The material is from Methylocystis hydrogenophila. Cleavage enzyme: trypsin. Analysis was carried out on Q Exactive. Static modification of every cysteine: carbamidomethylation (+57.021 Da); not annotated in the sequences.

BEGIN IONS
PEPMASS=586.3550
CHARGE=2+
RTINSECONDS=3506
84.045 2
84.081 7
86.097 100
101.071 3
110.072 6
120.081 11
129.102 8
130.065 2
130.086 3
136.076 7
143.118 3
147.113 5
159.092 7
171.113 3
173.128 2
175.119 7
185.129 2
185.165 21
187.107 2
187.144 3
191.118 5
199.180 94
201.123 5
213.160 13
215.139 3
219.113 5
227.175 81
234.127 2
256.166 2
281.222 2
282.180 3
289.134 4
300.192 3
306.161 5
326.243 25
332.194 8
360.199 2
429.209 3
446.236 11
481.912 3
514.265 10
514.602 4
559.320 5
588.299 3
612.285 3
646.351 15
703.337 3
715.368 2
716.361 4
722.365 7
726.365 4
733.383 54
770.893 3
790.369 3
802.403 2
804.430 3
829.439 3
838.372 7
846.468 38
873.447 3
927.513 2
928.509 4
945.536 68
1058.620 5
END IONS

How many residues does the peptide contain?
The peptide has 11 residues.

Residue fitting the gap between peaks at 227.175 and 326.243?
The interval measures 99.068 and matches valine (V), residue mass 99.068.

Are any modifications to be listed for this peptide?
Modifications to report: none.

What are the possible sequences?
IIVISSINGQK [0.99]

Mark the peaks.
84.045,imm Q-NH3
84.081,imm K-NH3
86.097,imm L/I
101.071,imm Q
129.102,y1-H2O
130.086,y1-NH3
147.113,y1
173.128,int. IS-CO
185.165,int. IV-CO
199.180,a2
201.123,int. IS
213.160,int. IV
227.175,b2
282.180,int. VIS-H2O
300.192,int. VIS
326.243,b3
332.194,y3
429.209,y4-NH3
446.236,y4
559.320,y5
646.351,y6
715.368,y7-H2O
716.361,y7-NH3
733.383,y7
829.439,y8-NH3
846.468,y8
928.509,y9-NH3
945.536,y9
1058.620,y10

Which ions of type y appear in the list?
y1, y3, y4, y5, y6, y7, y8, y9 and y10.

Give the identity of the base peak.
Ion imm L/I is the peak at m/z 86.097: the immonium ion of leucine or isoleucine.